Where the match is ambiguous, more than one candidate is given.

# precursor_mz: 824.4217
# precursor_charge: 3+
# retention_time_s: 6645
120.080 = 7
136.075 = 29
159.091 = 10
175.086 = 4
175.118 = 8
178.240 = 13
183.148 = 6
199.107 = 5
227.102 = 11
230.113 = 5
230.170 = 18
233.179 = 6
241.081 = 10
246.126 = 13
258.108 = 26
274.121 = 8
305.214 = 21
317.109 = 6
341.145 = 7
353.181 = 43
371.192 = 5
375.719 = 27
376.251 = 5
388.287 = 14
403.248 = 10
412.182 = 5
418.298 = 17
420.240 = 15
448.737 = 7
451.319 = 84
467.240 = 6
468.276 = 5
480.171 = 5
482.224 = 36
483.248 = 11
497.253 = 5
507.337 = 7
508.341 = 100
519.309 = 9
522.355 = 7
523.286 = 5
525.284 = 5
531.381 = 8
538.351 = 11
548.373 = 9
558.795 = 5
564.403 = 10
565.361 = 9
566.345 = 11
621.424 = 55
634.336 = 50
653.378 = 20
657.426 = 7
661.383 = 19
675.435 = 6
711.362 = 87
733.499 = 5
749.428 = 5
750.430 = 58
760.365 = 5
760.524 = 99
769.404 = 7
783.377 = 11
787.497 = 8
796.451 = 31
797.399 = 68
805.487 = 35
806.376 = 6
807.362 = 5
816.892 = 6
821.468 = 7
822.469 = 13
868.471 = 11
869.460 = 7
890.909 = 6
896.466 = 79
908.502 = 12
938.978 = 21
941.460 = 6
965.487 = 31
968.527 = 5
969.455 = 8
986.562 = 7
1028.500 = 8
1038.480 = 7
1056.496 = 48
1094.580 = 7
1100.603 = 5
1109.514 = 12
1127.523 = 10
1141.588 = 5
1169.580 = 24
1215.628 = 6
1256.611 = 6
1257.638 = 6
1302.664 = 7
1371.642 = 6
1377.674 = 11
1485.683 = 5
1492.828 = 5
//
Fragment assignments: y1 at 451.32 | y2 at 508.34 | y3 at 621.42 | y5 at 986.56 | y6 at 1100.60 | y7 at 1215.63 | y8 at 1302.66 | b1 at 420.24 | b2 at 519.31 | b3 at 634.34 | b4 at 797.40 | b5 at 896.47 | b6 at 1056.50 | b7 at 1169.58 | b8 at 1256.61 | b9 at 1371.64 | b10 at 1485.68 | y4-H2O at 805.49 | b6-H2O at 1038.48 | a4 at 769.40 | a5 at 868.47 | a6 at 1028.50 | a7 at 1141.59 | SDN internal at 317.11 | SDNY internal at 480.17 | immonium Y at 136.08 | immonium W at 159.09 | tag ion at 305.21
Candidate: (+304.21)-DVDYVC(+57.02)ISDNYW(+15.99)LGK(+304.21)
Conf.: likely

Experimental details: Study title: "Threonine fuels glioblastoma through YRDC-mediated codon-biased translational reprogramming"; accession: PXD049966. The sample was obtained from Homo sapiens. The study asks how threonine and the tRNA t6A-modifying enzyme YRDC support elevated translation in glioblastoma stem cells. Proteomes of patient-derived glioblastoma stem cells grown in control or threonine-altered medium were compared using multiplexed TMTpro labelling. Cell pellets lysed in NP-40 buffer with protease and phosphatase inhibitors; 50 µg protein trypsin-digested, TMTpro labelled, fractionated, and analysed on an Orbitrap Fusion Lumos with MS2 acquisition. Sample details: strain: GSC456; material: glioblastoma stem cells; health: glioblastoma; fraction: 04. Peptides were generated by digestion with trypsin. Instrument: Orbitrap Fusion Lumos; fragmentation: HCD.